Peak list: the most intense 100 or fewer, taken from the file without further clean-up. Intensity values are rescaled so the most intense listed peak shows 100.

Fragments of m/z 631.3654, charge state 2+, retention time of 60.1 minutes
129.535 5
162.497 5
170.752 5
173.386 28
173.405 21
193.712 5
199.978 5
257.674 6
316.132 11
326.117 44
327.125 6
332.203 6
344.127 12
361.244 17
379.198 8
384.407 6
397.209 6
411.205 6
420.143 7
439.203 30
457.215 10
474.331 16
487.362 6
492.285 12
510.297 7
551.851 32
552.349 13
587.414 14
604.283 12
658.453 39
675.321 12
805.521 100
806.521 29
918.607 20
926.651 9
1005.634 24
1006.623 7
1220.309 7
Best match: [Formyl]-MPSLFAILLTK
Chance of being right: 0.90
PTMs: formylation on the N-terminus
Molecular formula: C60H100N12O15S
Monoisotopic mass: 1260.7152 Da
Precursor error: +0.8 ppm
Bonds covered: 8 of 10
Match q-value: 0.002
Protein match: pH-gated potassium channel KcsA (kcsA, A0A0D8FR60)
Location: 1-11
Organism: Ferrimicrobium acidiphilum
Observed mass: 1260.716 Da
Fragment assignments:
y3 361.24
y4 474.33
y5 587.41
y6 658.45
y7 805.52
y8 918.61
y9 1005.63
y10^2 551.85
b3 344.13
b4 457.22
b5 604.28
b6 675.32
b3-H2O 326.12
b4-H2O 439.20
a3 316.13
y10^2 13C 552.35
y7 13C 806.52

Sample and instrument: The specimen is from Ferrimicrobium acidiphilum DSM 19497. Recorded for this sample: run type: fraction series; strain: DSM 19497; material: cells; fraction: basic reverse phase fraction 10. Peptides were produced with trypsin as the protease. Which instrument and fragmentation? Orbitrap Fusion and HCD.